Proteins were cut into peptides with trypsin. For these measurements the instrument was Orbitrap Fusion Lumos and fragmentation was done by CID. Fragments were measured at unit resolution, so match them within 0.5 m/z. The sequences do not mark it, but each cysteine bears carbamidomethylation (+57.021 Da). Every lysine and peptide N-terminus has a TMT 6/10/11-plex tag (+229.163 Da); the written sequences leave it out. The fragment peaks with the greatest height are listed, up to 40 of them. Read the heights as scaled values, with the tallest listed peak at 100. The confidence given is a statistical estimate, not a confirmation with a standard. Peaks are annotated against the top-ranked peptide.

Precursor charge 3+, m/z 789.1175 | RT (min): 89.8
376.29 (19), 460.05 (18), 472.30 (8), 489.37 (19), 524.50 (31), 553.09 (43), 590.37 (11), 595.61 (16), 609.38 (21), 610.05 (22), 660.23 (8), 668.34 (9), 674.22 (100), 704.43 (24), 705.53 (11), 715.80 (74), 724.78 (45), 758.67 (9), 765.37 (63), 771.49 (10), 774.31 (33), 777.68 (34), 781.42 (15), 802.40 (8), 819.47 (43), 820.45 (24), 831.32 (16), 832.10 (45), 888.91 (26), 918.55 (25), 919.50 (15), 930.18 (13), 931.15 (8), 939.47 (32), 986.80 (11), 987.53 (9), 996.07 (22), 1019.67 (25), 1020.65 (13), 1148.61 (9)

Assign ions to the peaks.
ion	m/z
y1 +K	376.29
y2 +L	489.37
y3 +T	590.37
y4 +N	704.43
y5 +D	819.47
y7 +TV	1019.67
y8 +E	1148.61
y10^2 +GL	660.23
b2 +LE	472.30
b4 +PV	668.34
b5 +L	781.42
b7^2 +HE	524.50
b8^2 +G	553.09
b9^2 +L	609.38
b10^2 +E	674.22
b12^2 +TV	774.31
b13^2 +D	831.32
b14^2 +N	888.91
b15^2 +T	939.47
y5-17	802.40
b15-18^2	930.18
b6^2 or y6^2	460.05
y11^2 or b11^2	724.78
y6 or b6	918.55
y4+i	705.53
y5+i	820.45
y7+i	1020.65

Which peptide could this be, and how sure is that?
  LEPVLHEGLETVDNTLK | 0.99